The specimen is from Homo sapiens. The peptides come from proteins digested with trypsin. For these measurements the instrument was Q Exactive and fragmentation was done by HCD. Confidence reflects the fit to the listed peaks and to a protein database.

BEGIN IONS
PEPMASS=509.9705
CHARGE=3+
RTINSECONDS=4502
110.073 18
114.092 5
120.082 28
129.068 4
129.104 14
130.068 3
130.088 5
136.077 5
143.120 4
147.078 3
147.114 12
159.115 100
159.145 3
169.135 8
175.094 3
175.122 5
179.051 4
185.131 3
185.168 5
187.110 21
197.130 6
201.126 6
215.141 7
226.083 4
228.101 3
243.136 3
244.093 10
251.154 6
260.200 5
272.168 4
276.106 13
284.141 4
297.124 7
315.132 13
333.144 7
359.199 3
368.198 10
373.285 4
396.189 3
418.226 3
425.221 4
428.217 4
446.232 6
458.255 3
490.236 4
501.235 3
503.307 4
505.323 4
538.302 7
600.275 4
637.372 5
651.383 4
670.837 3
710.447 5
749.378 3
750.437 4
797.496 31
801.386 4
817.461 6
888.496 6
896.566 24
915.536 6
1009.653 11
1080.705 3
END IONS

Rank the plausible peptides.
SVSSSALVSSLHLLK [confident, 99%]

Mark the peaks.
| m/z | ion |
|---|---|
| 147.114 | y_1 |
| 260.200 | y_2 |
| 373.285 | y_3 |
| 797.496 | y_7 |
| 896.566 | y_8 |
| 1009.653 | y_9 |
| 505.323 | y_9^2 |
| 187.110 | b_2 |
| 129.104 | y_1-H2O |
| 130.088 | y_1-NH3 |
| 501.235 | b_6-H2O |
| 159.115 | a_2 |
| 185.131 | internal AL |
| 201.126 | internal SL |
| 251.154 | internal LH |
| 333.144 | internal SSSA |
| 359.199 | internal SSAL |
| 425.221 | internal SSLH |
| 110.073 | imm. H |

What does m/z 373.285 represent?
Identity of m/z 373.285: y_3 - the last 3 residues (LLK), charge 1+.

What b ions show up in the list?
b2.

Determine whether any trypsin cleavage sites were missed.
No missed sites.

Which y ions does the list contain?
y1, y2, y3, y7, y8 and y9.